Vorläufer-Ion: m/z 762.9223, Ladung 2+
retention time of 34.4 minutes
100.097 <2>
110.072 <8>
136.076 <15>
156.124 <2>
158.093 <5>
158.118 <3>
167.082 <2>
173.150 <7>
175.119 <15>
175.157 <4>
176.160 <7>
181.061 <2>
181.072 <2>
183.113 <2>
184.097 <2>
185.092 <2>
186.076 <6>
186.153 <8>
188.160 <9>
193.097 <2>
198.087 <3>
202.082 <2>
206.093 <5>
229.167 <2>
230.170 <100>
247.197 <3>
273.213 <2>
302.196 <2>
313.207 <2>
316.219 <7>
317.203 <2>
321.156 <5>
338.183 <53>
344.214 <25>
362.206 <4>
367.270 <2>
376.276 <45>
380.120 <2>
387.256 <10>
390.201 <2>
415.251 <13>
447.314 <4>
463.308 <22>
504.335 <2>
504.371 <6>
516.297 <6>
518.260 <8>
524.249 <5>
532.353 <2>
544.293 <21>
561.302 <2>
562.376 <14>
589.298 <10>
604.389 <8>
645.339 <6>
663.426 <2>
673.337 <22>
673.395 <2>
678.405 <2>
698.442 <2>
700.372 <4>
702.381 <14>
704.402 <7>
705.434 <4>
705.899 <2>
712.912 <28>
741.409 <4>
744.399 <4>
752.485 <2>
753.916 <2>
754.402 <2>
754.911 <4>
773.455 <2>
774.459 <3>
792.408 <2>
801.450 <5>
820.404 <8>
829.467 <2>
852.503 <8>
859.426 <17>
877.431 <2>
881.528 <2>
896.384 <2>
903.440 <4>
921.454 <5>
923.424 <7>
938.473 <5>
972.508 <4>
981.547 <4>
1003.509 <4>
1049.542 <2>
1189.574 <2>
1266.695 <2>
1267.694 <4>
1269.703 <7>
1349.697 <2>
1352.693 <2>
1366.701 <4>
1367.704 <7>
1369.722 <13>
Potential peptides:
- (tmt)-NAEEFTK(succ)K(tmt)	good, 90%
PTMs: a TMT 6/10/11-plex tag on the N-terminus, succinylation on K7 and a TMT 6/10/11-plex tag on K8
Chemical formula: C62[13C]8H111N13[15N]2O22
Matched intensity: 41%
Cleavages seen: 7 of 7
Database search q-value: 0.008
Labelled peaks:
tag ion 230.170
y1 376.276
b1 344.214
b4 673.337
b3 544.293
b2 415.251
a2 387.256
y2 604.389
b5 820.404
y4 852.503
a1 316.219
a3 516.297
a4 645.339
b6 921.454
y5 981.547
b6-H2O 903.440
y3 705.434
parent-H2O++ 753.916
a5 792.408
parent-NH3++ 754.402

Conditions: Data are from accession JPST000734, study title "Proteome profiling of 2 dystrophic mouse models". The analysed material came from Mus musculus. Digestion enzyme: trypsin. MS instrument: Q Exactive | fragmentation: HCD.